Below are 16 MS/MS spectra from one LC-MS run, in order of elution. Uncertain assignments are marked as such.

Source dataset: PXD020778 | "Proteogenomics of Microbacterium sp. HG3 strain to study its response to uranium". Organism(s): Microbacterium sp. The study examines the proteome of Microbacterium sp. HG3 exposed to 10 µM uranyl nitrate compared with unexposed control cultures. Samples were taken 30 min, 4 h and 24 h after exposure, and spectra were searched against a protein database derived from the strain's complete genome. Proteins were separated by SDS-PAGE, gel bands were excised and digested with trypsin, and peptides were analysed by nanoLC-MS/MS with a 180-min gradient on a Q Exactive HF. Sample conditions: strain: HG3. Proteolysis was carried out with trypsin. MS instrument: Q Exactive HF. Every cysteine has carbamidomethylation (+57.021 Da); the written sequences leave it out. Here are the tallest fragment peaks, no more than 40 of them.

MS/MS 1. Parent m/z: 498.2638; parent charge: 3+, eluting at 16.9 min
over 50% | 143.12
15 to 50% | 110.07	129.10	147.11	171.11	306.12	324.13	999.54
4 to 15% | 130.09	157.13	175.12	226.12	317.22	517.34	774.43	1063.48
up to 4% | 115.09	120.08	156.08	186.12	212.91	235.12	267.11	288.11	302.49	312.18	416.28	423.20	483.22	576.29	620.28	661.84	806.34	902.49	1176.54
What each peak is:
ion	m/z
H immonium	110.07
y1-H2O	129.10
y1-NH3	130.09
a2	143.12
y1	147.11
b2	171.11
internal-PQ	226.12
internal-HP	235.12
internal-EH	267.11
internal-GEH-H2O	306.12
y3	317.22
internal-GEH	324.13
y4	416.28
internal-VGEH	423.20
internal-PQAAD	483.22
y5	517.34
y13++	661.84
y8	774.43
y9	902.49
y10	999.54
Suggested sequence: AVGEHPQAADTVGIK [very high, 99%]
Modified residues: none
Molecular formula: C64H105N19O22
Calculated mass: 1491.7682 Da
Mass error: +0.9 ppm
Bond coverage: 8 of 14
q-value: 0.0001

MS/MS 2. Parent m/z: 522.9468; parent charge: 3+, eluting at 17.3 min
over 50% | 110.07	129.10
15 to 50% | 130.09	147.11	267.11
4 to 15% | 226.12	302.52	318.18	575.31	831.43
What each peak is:
ion	m/z
H immonium	110.07
y1-H2O	129.10
y1-NH3	130.09
y1	147.11
b2	267.11
y3	318.18
y6	575.31
y9	831.43
Suggested sequence: HEDLKLANATGVGNK [moderate, 65%]; or HEDIKLANATGVGNK [very low, 20%]

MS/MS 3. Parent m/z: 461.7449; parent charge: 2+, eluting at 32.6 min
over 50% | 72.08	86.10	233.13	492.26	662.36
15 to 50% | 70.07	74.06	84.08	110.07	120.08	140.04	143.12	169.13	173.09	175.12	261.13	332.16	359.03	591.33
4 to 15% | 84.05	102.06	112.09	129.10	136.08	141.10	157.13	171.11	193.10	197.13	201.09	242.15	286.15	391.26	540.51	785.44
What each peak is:
ion	m/z
P immonium	70.07
V immonium	72.08
L/I immonium	86.10
R-NH3 immonium	112.09
Y immonium	136.08
internal-AV-CO	143.12
internal-AV	171.11
y1	175.12
b2-CH4SO	197.13
a2	233.13
b2	261.13
b3	332.16
y4	492.26
y5	591.33
y6	662.36
Suggested sequence: M[Oxidation]IAVPYGR [very high, 99%]
Modified residues: oxidation on M1
Molecular formula: C41H67N11O11S
Calculated mass: 921.4742 Da
Mass error: +1.1 ppm
Bond coverage: 4 of 7
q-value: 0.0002

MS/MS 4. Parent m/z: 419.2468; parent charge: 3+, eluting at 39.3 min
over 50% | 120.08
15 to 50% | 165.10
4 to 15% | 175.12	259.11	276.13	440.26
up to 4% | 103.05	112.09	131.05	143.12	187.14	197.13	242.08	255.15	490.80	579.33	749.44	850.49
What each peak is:
ion	m/z
R-NH3 immonium	112.09
F immonium	120.08
y1	175.12
y2-NH3	255.15
b2-NH3	259.11
b2	276.13
y4	440.26
y9++	490.80
y5-NH3	579.33
y7-NH3	749.44
y8-NH3	850.49
Suggested sequence: FQLTGIRPAPR [high, 90%]
Modified residues: none
Molecular formula: C57H94N18O14
Calculated mass: 1254.7197 Da
Mass error: -0.9 ppm
Bond coverage: 3 of 10
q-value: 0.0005
Protein: Chaperone protein DnaK (dnaK_1, A0A4Y4B509)
Position in protein: 451-461

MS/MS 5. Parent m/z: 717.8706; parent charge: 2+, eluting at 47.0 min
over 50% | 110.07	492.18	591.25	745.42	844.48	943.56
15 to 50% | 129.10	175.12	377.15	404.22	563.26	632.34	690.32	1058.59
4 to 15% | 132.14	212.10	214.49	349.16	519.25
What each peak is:
ion	m/z
H immonium	110.07
y1	175.12
a2	212.10
a3	349.16
b3	377.15
y4	404.22
b4	492.18
y5	519.25
a5	563.26
b5	591.25
y6	632.34
b6	690.32
y7	745.42
y8	844.48
y9	943.56
y10	1058.59
Suggested sequence: [Gln->pyro-Glu]-QQHDVVIIDTAGR [very high, 99%]
Modified residues: cyclisation to pyroglutamate on the N-terminus
Molecular formula: C61H99N19O21
Calculated mass: 1433.7263 Da
Mass error: +0.2 ppm
Bond coverage: 8 of 12
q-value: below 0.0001
Protein: Signal recognition particle protein (ffh, A0AAD3ZZP9)
Position in protein: 186-198

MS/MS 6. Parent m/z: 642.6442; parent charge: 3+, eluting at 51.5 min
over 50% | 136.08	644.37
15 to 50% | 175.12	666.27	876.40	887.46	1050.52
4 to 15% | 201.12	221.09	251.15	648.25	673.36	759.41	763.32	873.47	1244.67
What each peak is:
ion	m/z
Y immonium	136.08
y1	175.12
internal-LS	201.12
internal-YG	221.09
y6	644.37
b6-H2O	648.25
b6	666.27
y7	759.41
b7	763.32
b8	876.40
y9	887.46
y10	1050.52
Suggested sequence: HPCVGDPLYGADPTLSAR [high, 90%]
Modified residues: only the fixed ones
Molecular formula: C83H128N24O27S
Calculated mass: 1924.9101 Da
Mass error: +0.3 ppm
Bond coverage: 7 of 17
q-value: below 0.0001

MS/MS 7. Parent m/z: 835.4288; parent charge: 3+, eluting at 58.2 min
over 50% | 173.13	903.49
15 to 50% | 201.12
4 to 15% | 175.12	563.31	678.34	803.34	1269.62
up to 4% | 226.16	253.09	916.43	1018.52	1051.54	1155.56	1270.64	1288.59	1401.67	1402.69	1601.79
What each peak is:
ion	m/z
a2	173.13
y1	175.12
b2	201.12
internal-PK	226.16
internal-HD	253.09
y5	563.31
y6	678.34
y8	903.49
y9	1018.52
b10	1051.54
y12	1269.62
b16	1601.79
Suggested sequence: TVLDSGLLHDAIGGHDPKDSTSLR [high, 90%]
Modified residues: none
Molecular formula: C106H174N32O38
Calculated mass: 2503.2667 Da
Mass error: -0.8 ppm
Bond coverage: 8 of 23
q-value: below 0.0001
Protein: Glutamyl-tRNA(Gln) amidotransferase subunit A (gatA, A0AAD3X4W2)
Position in protein: 219-242

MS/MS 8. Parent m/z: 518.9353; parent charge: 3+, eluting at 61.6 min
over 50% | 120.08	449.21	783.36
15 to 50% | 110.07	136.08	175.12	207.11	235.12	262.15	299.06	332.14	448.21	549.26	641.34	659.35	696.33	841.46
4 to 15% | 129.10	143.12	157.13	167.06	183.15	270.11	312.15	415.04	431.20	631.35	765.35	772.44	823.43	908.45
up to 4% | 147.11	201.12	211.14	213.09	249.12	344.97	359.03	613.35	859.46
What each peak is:
ion	m/z
H immonium	110.07
F immonium	120.08
y1	175.12
internal-PL-CO	183.15
internal-IS	201.12
internal-PL	211.14
internal-PD	213.09
b2	235.12
internal-FT	249.12
y2	262.15
internal-PDV	312.15
b3-H2O	332.14
b4-H2O	431.20
y4	448.21
b4	449.21
y5	549.26
a6	631.35
b6-H2O	641.34
b6	659.35
y6	696.33
y7-H2O	765.35
b7	772.44
y7	783.36
b8-H2O	841.46
b8	859.46
Suggested sequence: HPDVPLISFTGESR [very high, 99%]
Modified residues: none
Molecular formula: C69H107N19O22
Calculated mass: 1553.7838 Da
Mass error: +0.2 ppm
Bond coverage: 9 of 13
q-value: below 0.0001
Protein: 5-carboxymethyl-2-hydroxymuconate semialdehyde dehydrogenase (hpaE, A0AAJ6ASF2)
Position in protein: 227-240

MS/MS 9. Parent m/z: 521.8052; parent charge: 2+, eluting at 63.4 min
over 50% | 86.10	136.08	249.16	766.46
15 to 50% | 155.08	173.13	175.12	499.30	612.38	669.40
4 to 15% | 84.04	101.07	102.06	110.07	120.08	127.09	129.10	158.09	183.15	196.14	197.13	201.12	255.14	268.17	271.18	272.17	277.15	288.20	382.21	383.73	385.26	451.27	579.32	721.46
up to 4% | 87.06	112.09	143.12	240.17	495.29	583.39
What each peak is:
ion	m/z
L/I immonium	86.10
N immonium	87.06
R-NH3 immonium	112.09
internal-PG-CO	127.09
Y immonium	136.08
internal-PG	155.08
y1-NH3	158.09
y1	175.12
a2	249.16
y2-NH3	255.14
internal-LPG	268.17
y2	272.17
b2	277.15
internal-PGIN	382.21
y7++	383.73
y3	385.26
internal-PGINL	495.29
y4	499.30
y5	612.38
y6	669.40
y7	766.46
Suggested sequence: YLPGINLPR [very high, 99%]
Modified residues: none
Molecular formula: C49H79N13O12
Calculated mass: 1041.5971 Da
Mass error: -1.2 ppm
Bond coverage: 7 of 8
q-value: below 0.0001

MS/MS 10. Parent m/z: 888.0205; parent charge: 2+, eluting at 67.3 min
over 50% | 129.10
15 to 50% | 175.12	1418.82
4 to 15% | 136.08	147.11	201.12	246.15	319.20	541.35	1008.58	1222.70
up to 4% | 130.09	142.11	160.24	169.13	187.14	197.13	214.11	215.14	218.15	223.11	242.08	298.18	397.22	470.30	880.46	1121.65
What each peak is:
ion	m/z
y1-H2O	129.10
y1-NH3	130.09
Y immonium	136.08
y1	147.11
a2	201.12
y2	218.15
internal-PVT	298.18
y3	319.20
y9	1008.58
y10	1121.65
y11	1222.70
y13	1418.82
Suggested sequence: EVKPVTIATYQILTAK [high, 90%]
Modified residues: none
Molecular formula: C82H139N19O24
Calculated mass: 1774.0240 Da
Mass error: +1.4 ppm
Bond coverage: 7 of 15
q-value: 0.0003

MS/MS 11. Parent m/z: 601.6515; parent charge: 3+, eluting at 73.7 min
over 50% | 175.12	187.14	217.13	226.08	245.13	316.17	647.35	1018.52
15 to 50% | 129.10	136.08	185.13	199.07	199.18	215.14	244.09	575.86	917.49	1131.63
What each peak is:
ion	m/z
y1	175.12
internal-AL	185.13
internal-LT-CO	187.14
internal-LT	215.14
internal-PF-CO	217.13
b2-H2O	226.08
b2	244.09
internal-PF	245.13
internal-PFA	316.17
y6	647.35
y10	917.49
y11	1018.52
y12	1131.63
Suggested sequence: ENPFALLTGGGVSAGEKR [high, 90%]
Modified residues: none
Molecular formula: C78H127N23O26
Calculated mass: 1801.9323 Da
Mass error: +0.2 ppm
Bond coverage: 6 of 17
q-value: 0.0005

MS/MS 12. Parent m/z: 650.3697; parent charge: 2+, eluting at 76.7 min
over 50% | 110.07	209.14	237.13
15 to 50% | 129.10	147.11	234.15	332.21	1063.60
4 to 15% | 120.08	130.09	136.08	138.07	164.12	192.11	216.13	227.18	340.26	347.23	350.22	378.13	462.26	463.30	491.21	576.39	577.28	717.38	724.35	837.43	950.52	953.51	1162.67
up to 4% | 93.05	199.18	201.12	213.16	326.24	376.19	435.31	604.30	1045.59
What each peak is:
ion	m/z
H immonium	110.07
F immonium	120.08
y1-H2O	129.10
y1-NH3	130.09
y1	147.11
internal-LI-CO	199.18
internal-LS	201.12
a2	209.14
internal-VL	213.16
y2-H2O	216.13
internal-LI	227.18
y2	234.15
b2	237.13
internal-VLI	326.24
b3-H2O	332.21
internal-LII	340.26
y3	347.23
b3	350.22
internal-IFD	376.19
internal-FDD	378.13
a4	435.31
y4	462.26
b4	463.30
internal-IFDD	491.21
b5	576.39
y5	577.28
y6	724.35
y7	837.43
y8	950.52
b8	953.51
y9-H2O	1045.59
y9	1063.60
y10	1162.67
Suggested sequence: HVLIIFDDLSK [very high, 99%]
Modified residues: none
Molecular formula: C61H98N14O17
Calculated mass: 1298.7234 Da
Mass error: +1.1 ppm
Bond coverage: 10 of 10
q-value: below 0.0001

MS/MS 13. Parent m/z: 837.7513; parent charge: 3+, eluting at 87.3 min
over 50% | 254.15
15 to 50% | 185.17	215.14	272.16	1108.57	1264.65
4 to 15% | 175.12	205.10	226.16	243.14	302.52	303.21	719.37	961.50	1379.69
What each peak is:
ion	m/z
internal-GF	205.10
internal-TL	215.14
internal-EL	243.14
b3-H2O	254.15
b3	272.16
y2	303.21
y6	719.37
y8	961.50
y9	1108.57
y11	1264.65
y12	1379.69
Suggested sequence: GTLVGFVSDANADGVFELSAEERK [high, 90%]
Modified residues: none
Molecular formula: C109H171N29O39
Calculated mass: 2510.2289 Da
Mass error: +1.3 ppm
Bond coverage: 7 of 23
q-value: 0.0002

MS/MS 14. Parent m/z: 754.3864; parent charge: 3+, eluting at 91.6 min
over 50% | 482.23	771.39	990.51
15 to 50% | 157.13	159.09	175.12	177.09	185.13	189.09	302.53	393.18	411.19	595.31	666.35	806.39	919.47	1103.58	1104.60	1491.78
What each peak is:
ion	m/z
internal-IA-CO	157.13
W immonium	159.09
y2	177.09
internal-IA	185.13
internal-ST	189.09
internal-PPSE	411.19
internal-PPSEA	482.23
internal-PPSEAL	595.31
y8	771.39
b7	806.39
b8	919.47
b9	990.51
b10	1103.58
Suggested sequence: KGWDYGVIALSTQAPPSEALAS [high, 90%]
Modified residues: none
Molecular formula: C102H157N25O33
Calculated mass: 2260.1376 Da
Mass error: -0.1 ppm
Bond coverage: 6 of 21
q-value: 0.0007

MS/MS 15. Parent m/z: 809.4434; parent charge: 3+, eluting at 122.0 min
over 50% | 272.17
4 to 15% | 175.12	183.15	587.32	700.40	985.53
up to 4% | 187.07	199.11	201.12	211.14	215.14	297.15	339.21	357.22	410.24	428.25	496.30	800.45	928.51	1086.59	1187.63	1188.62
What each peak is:
ion	m/z
y1	175.12
internal-AD	187.07
internal-VT	201.12
internal-IT	215.14
y2	272.17
b4-H2O	339.21
b4	357.22
b5-H2O	410.24
b5	428.25
y5	587.32
y6	700.40
y8	928.51
y9	985.53
y11	1187.63
Suggested sequence: AAITALTGALADAVTTGEVISIDPR [high, 90%]
Modified residues: none
Molecular formula: C105H180N28O37
Calculated mass: 2425.3064 Da
Mass error: +0.8 ppm
Bond coverage: 9 of 24
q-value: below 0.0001

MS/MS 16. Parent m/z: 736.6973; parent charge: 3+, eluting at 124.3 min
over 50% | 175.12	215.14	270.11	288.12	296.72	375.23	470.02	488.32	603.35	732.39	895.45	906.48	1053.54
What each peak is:
ion	m/z
y1	175.12
internal-TL	215.14
b3-H2O	270.11
b3	288.12
y3	375.23
y4	488.32
y5	603.35
y6	732.39
y7	895.45
y9	1053.54
Suggested sequence: ADTLTFTEYLSAYEDLVTR [high, 90%]
Modified residues: none
Molecular formula: C99H150N22O35
Calculated mass: 2207.0634 Da
Mass error: +3.0 ppm
Bond coverage: 8 of 18
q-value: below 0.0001